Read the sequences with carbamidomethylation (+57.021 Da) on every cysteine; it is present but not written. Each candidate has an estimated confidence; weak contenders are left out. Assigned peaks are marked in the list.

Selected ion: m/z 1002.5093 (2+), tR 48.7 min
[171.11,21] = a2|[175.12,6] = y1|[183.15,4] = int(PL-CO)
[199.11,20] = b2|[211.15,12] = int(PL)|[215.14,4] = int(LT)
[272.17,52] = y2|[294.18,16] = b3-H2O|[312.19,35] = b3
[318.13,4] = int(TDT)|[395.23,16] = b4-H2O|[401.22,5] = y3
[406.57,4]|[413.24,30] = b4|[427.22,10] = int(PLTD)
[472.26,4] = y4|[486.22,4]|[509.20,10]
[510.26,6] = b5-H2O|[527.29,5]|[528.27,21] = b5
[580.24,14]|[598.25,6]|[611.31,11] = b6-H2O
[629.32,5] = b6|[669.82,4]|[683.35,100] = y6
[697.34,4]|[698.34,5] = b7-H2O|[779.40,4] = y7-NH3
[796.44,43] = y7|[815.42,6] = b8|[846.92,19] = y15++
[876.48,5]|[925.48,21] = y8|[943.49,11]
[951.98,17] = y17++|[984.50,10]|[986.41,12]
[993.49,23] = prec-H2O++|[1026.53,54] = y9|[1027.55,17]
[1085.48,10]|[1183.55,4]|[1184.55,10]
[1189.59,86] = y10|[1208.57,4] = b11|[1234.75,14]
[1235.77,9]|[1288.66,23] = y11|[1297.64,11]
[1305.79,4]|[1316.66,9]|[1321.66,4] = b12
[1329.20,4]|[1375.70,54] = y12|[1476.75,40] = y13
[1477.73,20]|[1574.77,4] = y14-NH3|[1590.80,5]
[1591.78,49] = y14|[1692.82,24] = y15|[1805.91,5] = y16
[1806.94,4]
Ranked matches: {"TPLTDTSVYTELPNAEPR": "99%"}
PTMs: none; Elemental formula: C87H138N22O32; Precursor error: +9.6 ppm; Source protein: Killer cell immunoglobulin-like receptor 3DL2 (KIR3DL2, P43630); Protein positions: 420-437; Precursor neutral mass: 2003.004 Da

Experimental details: Source organism: Homo sapiens. Proteins were digested with trypsin. Note that fragmentation was by HCD.